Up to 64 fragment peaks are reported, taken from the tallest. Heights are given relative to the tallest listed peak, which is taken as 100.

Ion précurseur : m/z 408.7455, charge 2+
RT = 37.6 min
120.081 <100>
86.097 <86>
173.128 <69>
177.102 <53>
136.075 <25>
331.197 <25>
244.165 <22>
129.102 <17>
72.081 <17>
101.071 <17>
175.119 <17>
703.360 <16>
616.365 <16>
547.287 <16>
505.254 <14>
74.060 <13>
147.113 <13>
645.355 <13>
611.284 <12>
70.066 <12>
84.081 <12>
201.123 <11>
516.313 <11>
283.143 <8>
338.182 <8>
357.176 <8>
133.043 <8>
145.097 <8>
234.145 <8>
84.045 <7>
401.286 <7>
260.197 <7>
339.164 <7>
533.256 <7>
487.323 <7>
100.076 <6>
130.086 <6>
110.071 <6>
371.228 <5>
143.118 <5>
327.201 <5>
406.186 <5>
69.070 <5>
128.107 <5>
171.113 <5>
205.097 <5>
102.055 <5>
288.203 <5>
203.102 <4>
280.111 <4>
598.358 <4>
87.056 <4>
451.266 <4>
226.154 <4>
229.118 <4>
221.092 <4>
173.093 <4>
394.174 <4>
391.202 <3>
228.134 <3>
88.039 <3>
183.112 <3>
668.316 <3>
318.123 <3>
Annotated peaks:
y1	147.113
y2	260.197
y4	487.323
y4^2	244.165
y5	616.365
b2	201.123
y1-18	129.102
y1-17	130.086
y3-17	371.228
y5-18	598.358
b2-18	183.112
a1	74.060
a2	173.128
int. EVQ-18	339.164
int. EVQ	357.176
immonium V	72.081
immonium E-18	84.045
immonium K-17	84.081
immonium L/I	86.097
immonium Q	101.071
immonium E	102.055
Proposed sequence: TVEVQLK, probability 95%
Chemical formula: C36H65N9O12
Calculated mass: 815.4753 Da
Precursor mass error: +1.4 ppm
Bonds covered: 4 of 6
Neutral mass: 815.476 Da

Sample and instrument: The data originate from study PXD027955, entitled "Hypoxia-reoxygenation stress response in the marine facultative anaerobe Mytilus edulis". Species of origin: Mytilus edulis. Peptides were generated by digestion with trypsin. Tandem mass spectra were obtained on Q Exactive.